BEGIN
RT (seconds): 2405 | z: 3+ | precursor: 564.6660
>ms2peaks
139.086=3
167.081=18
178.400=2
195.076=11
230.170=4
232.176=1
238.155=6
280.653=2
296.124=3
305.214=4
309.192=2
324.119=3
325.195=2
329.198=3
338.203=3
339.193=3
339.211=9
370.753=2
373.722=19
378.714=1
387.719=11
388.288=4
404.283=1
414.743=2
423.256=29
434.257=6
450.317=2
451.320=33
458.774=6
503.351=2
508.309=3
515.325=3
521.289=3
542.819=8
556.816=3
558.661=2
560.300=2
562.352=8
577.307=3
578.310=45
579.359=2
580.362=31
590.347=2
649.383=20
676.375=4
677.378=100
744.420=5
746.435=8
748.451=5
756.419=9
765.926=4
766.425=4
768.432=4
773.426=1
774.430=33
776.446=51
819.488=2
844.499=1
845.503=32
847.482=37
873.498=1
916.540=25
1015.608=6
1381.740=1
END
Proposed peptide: (+304.21)-ESGVVAVS(-18.01)PEK(+304.21) (fairly high)
Modifications: a TMTpro tag on the N-terminus, dehydration on S8 and a TMTpro tag on K11 | Chemical formula: C63[13C]14H128N14[15N]4O23 | Theoretical neutral mass: 1690.9751 Da | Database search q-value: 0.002 | Protein: Msx2-interacting protein (SPEN, Q96T58) | Residues: 2113-2123 | Residues whose order the peaks leave open: none
Matched peaks:
m/z 139.086: internal S(-18.01)P-CO
m/z 167.081: internal S(-18.01)P
m/z 296.124: internal S(-18.01)PE
m/z 305.214: tag ion
m/z 339.211: y(3)++
m/z 373.722: y(4)++
m/z 414.743: y(5)-NH3++
m/z 423.256: y(5)++
m/z 434.257: b(1)+
m/z 451.320: y(1)+
m/z 458.774: y(6)++
m/z 508.309: y(7)++
m/z 521.289: b(2)+
m/z 558.661: precursor-H2O+++
m/z 560.300: b(3)-H2O+
m/z 562.352: y(2)-H2O+
m/z 578.310: b(3)+
m/z 580.362: y(2)+
m/z 649.383: a(4)+
m/z 677.378: b(4)+
m/z 746.435: y(4)+
m/z 748.451: a(5)+
m/z 776.446: b(5)+
m/z 819.488: a(6)+
m/z 845.503: y(5)+
m/z 847.482: b(6)+
m/z 916.540: y(6)+
m/z 1015.608: y(7)+

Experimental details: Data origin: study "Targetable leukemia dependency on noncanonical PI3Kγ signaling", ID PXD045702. The sample originates from Homo sapiens. Experimental condition: extract: phosphopeptide enrichment (Fe-NTA). The peptides come from proteins digested with trypsin. Setup: Orbitrap Fusion Lumos, HCD.